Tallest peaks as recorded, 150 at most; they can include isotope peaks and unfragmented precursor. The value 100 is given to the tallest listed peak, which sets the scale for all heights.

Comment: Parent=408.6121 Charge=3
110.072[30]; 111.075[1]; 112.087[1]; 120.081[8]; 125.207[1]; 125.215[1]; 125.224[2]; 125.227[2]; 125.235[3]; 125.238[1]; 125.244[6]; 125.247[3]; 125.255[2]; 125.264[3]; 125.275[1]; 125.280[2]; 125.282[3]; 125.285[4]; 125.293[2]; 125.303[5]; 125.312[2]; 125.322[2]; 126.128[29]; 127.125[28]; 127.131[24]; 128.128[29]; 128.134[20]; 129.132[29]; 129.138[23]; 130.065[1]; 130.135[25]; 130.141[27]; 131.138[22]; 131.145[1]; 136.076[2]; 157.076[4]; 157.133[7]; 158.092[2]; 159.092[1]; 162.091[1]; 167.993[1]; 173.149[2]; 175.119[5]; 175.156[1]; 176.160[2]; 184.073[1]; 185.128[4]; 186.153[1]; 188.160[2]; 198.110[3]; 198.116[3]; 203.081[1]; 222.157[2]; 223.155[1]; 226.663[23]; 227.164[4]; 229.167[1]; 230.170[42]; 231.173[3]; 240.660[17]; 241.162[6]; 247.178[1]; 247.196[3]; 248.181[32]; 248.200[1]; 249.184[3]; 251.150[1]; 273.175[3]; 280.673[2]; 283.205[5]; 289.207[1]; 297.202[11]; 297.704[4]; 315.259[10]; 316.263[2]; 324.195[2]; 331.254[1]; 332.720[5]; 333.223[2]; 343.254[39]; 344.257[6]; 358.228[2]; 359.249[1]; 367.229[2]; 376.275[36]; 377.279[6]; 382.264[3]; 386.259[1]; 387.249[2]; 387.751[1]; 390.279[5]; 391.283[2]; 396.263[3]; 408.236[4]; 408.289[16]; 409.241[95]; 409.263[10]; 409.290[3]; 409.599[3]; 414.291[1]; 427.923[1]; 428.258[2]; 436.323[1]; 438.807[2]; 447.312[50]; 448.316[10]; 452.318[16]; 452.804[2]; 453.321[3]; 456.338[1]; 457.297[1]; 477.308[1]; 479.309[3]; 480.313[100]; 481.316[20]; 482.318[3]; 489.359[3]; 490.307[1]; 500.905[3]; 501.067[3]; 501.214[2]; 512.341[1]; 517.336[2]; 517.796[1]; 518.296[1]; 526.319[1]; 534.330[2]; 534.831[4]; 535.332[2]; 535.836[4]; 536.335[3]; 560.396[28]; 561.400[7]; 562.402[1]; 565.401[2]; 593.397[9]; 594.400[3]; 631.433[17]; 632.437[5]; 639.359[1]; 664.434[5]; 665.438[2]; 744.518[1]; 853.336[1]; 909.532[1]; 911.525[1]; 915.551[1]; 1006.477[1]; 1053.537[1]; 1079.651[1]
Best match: [TMT6plex]-LHLALAK[TMT6plex], probability 0.99
PTMs: a TMT 6/10/11-plex tag on the N-terminus and a TMT 6/10/11-plex tag on K7
Chemical formula: C52[13C]8H104N12[15N]2O12
Calculated monoisotopic mass: 1222.8167 Da
Precursor mass error: -1.8 ppm
Bonds covered: 6 of 6
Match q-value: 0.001
Source protein: PDS5 cohesin associated factor A (PDS5A, A0A8C5C8E4)
Fragment ions:
110.072  imm H
111.075  imm H iso1
126.128  tag reporter
127.125  tag reporter
127.131  tag reporter
128.128  tag reporter
128.134  tag reporter
129.132  tag reporter
129.138  tag reporter
130.135  tag reporter
130.141  tag reporter
131.138  tag reporter
131.145  tag reporter
157.133  int. LA-CO
185.128  int. LA
223.155  int. HL-CO
230.170  cleaved tag
231.173  cleaved tag iso1
240.660  b2(2+)
241.162  b2(2+) iso1
251.150  int. HL
297.202  b3(2+)
297.704  b3(2+) iso1
315.259  a1
316.263  a1 iso1
332.720  b4(2+)
333.223  b4(2+) iso1
343.254  b1
344.257  b1 iso1
359.249  y1-NH3
376.275  y1
377.279  y1 iso1
447.312  y2
448.316  y2 iso1
452.318  a2
453.321  a2 iso1
480.313  b2
481.316  b2 iso1
482.318  b2 iso2
560.396  y3
561.400  y3 iso1
562.402  y3 iso2
565.401  a3
593.397  b3
594.400  b3 iso1
631.433  y4
632.437  y4 iso1
664.434  b4
665.438  b4 iso1
744.518  y5

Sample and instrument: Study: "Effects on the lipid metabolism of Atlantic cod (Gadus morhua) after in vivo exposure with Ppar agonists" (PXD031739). Sample source (organism): Gadus morhua. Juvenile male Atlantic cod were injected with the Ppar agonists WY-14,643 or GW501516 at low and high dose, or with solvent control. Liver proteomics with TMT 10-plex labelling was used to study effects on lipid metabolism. Experimental condition: material: liver. The protein sample was treated with trypsin for digestion. Tandem mass spectra were obtained on Q Exactive by means of HCD fragmentation.